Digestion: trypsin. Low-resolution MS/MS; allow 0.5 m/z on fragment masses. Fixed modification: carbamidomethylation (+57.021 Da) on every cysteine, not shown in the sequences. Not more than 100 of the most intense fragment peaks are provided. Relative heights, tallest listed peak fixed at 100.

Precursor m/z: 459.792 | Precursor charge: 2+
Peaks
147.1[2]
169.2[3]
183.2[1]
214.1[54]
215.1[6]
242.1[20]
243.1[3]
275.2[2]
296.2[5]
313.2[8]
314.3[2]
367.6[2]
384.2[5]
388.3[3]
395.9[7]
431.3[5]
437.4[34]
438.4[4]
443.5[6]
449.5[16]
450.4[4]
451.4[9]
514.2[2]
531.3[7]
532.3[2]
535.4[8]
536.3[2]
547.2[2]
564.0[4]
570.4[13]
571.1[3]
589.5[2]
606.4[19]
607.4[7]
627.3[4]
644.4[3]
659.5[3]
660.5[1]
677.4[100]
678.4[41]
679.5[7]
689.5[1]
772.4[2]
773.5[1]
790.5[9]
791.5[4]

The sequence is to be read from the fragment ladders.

Precursor m/z 459.792, charge 2+, neutral mass 917.569 Da.

Starting from water plus a proton (19.018), the y series reads from the C-terminus:
y1 147.1: +128.1 = K/Q
y2 275.2: +128.1 = K/Q
y3 388.3: +113.1 = L/I
y4 535.4: +147.1 = tentatively F, or M(+15.99)
y5 606.4: +71.0 = A
y6 677.4: +71.0 = A
y7 790.5: +113.1 = L/I
Last y ion to whole peptide (MH+): 128.1 = K/Q

For the b series, read from the N-terminus and start from a proton (1.007):
b2 242.1: +241.1 = a gap consistent with K/Q + L/I
b3 313.2: +71.1 = A
b4 384.2: +71.0 = A
b5 531.3: +147.1 = tentatively F, or M(+15.99)
b6 644.4: +113.1 = L/I
From: last b ion; to: whole peptide (MH+ - H2O); difference: 256.2 = tentatively K/Q + K/Q

Sequence with mass gaps: (K/Q)LAA[gap 147.1]L(K/Q)(K/Q). Any L could be I.

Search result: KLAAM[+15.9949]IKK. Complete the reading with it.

- M[+15.9949]: calculated 147.035, observed 147.1
Whole peptide: calculated 917.573 Da, measured 917.569.

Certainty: 99%
Ion assignments:
147.1: y1+
275.2: y2+
388.3: y3+
535.4: y4+
606.4: y5+
677.4: y6+
790.5: y7+
395.9: y7++
242.1: b2+
313.2: b3+
384.2: b4+
531.3: b5+
644.4: b6+
296.2: b3-NH3+
627.3: b6-NH3+
214.1: a2+
532.3: b5+ isotope
536.3: y4+ isotope
607.4: y5+ isotope
678.4: y6+ isotope
791.5: y7+ isotope